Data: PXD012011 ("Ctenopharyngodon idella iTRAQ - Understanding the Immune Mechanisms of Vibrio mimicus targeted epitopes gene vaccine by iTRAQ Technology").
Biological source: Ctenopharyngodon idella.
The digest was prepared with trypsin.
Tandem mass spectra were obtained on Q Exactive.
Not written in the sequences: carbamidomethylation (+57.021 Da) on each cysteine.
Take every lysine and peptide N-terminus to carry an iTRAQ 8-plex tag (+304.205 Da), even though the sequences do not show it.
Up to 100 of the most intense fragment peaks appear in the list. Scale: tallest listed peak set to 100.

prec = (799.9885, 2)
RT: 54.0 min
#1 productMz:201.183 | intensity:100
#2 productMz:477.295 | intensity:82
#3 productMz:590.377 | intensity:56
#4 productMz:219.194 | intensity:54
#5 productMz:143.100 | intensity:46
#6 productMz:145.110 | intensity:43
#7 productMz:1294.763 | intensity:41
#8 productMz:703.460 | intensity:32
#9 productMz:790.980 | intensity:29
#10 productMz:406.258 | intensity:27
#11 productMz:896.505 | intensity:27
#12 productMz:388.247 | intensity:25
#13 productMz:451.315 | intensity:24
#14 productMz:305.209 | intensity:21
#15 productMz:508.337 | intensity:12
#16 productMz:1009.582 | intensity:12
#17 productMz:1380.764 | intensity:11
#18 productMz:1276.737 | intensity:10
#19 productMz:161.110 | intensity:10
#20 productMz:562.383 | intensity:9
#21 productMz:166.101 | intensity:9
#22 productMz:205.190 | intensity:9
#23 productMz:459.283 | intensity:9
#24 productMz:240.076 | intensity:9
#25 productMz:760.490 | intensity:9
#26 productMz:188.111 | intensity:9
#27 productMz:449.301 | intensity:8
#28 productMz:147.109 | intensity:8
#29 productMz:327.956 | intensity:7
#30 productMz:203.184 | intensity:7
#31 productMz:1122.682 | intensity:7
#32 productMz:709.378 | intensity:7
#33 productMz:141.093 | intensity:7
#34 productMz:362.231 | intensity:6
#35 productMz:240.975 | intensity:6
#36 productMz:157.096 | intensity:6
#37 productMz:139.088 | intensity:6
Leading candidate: TAILGLW[Dioxidation]GK (probable)
Modifications: dioxidation on W7
Precursor mass error: -1.8 ppm
Backbone bonds with an ion: 7 of 8
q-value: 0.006
Protein's organism: Ctenopharyngodon idella
Stretches of unproven order: L6-W7
Assignments: y1 +K at 451.315, y2 +G at 508.337, y5 +GLW[Dioxidation] at 896.505, y6 +L at 1009.582, y7 +I at 1122.682, b1 +T at 406.258, b2 +A at 477.295, b3 +I at 590.377, b4 +L at 703.460, b5 +G at 760.490, y3-NH3 at 709.378, b2-H2O at 459.283, a2 at 449.301, a3 at 562.383, prec-H2O²⁺ at 790.980, cleaved tag at 305.209